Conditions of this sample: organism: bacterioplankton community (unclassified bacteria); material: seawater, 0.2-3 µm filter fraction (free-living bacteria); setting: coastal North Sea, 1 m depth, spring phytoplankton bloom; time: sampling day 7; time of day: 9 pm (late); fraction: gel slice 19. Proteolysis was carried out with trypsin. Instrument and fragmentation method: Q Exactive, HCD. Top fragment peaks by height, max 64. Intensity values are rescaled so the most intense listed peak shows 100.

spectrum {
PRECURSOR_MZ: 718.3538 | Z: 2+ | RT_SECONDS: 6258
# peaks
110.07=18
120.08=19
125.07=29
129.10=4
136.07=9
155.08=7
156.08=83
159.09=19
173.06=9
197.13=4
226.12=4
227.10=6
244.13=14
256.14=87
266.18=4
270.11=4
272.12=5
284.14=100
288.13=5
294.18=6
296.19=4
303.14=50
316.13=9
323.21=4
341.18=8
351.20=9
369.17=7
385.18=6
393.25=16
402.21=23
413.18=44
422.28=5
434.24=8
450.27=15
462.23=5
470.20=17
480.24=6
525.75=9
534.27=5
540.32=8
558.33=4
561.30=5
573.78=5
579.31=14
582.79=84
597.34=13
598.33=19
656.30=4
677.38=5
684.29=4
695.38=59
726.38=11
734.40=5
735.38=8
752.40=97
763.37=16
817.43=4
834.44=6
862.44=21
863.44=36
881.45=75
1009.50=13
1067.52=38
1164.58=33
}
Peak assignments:
- immonium H, 110.07
- immonium F, 120.08
- internal GP, 155.08
- y1, 156.08
- immonium W, 159.09
- b2, 173.06
- internal VP, 197.13
- a3, 244.13
- internal PW-CO, 256.14
- b3, 272.12
- internal PW, 284.14
- internal WE-CO, 288.13
- internal PPV, 294.18
- internal PVV, 296.19
- y2, 303.14
- internal WE, 316.13
- a4, 341.18
- internal GPPV, 351.20
- b4, 369.17
- internal PPVV, 393.25
- y3, 402.21
- internal PWE, 413.18
- internal PWEG, 470.20
- internal PPVVF, 540.32
- y10-H2O(2+), 573.78
- y10(2+), 582.79
- y5, 598.33
- a6, 656.30
- b6, 684.29
- y6, 695.38
- y7, 752.40
- y8-H2O, 863.44
- y8, 881.45
- y9, 1067.52
- y10, 1164.58
ID: N(deam)GVPWEGPPVVFH - very strong
Mods: deamidation on N1
Chemical formula: C69H94N16O18
Intensity explained: 81%
Bond coverage: 10 of 12
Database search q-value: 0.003
Measured neutral mass: 1434.693 Da
Order not fixed by the main ion series: N1-G2, P9-V10